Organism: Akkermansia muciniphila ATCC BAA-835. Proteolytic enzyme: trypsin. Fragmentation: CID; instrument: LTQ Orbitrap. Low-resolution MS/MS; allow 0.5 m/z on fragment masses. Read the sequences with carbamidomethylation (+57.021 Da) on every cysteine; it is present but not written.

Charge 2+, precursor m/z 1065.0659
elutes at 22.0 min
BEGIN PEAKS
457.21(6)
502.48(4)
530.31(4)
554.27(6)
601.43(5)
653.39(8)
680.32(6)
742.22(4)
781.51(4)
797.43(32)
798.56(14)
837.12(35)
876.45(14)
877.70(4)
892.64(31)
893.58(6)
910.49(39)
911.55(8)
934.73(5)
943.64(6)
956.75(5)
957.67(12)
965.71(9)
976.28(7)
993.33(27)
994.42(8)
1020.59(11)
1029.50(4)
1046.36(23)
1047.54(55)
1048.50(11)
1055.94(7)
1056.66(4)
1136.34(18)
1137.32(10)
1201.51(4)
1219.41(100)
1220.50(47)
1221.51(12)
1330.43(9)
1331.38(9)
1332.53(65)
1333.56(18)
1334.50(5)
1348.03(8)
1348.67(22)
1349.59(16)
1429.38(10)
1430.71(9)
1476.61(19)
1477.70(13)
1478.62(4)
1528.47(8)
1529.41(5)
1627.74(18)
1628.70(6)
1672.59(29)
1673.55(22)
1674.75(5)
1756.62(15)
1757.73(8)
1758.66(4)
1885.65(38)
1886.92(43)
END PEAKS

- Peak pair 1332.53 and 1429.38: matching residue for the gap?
  A residue mass of 97.05, that of proline (P), matches the observed gap of 96.85.

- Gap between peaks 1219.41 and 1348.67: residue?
  The interval measures 129.26 and matches glutamate (E), residue mass 129.04.

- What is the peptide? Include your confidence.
  1. AQQEPVKEPEPVPVVEEPK: 0.99

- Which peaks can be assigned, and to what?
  [(797.43, "y7"), (993.33, "y9"), (1219.41, "y11"), (1348.67, "y12"), (1476.61, "y13"), (1672.59, "y15"), (837.12, "y15++"), (965.71, "y17++"), (1029.50, "y18++"), (457.21, "b4"), (554.27, "b5"), (653.39, "b6"), (910.49, "b8"), (1136.34, "b10"), (1332.53, "b12"), (1429.38, "b13"), (1528.47, "b14"), (1627.74, "b15"), (1756.62, "b16"), (1885.65, "b17"), (976.28, "y9-NH3"), (1201.51, "y11-H2O"), (1330.43, "y12-H2O"), (1020.59, "y18-H2O++"), (1055.94, "precursor-H2O++"), (798.56, "y7 isotope"), (911.55, "b8 isotope"), (994.42, "y9 isotope"), (1137.32, "b10 isotope"), (1220.50, "y11 isotope"), (1331.38, "y12-H2O isotope"), (1333.56, "b12 isotope"), (1349.59, "y12 isotope"), (1477.70, "y13 isotope"), (1529.41, "b14 isotope"), (1628.70, "b15 isotope"), (1673.55, "y15 isotope"), (1757.73, "b16 isotope")]

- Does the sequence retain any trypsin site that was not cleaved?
  The chain stayed uncut after K7, which makes 1.

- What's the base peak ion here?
  m/z 1219.41, ion y11, the last 11 residues (PEPVPVVEEPK), charge 1+.

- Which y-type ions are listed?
  y7, y9, y11, y12, y13, y15, y17 and y18.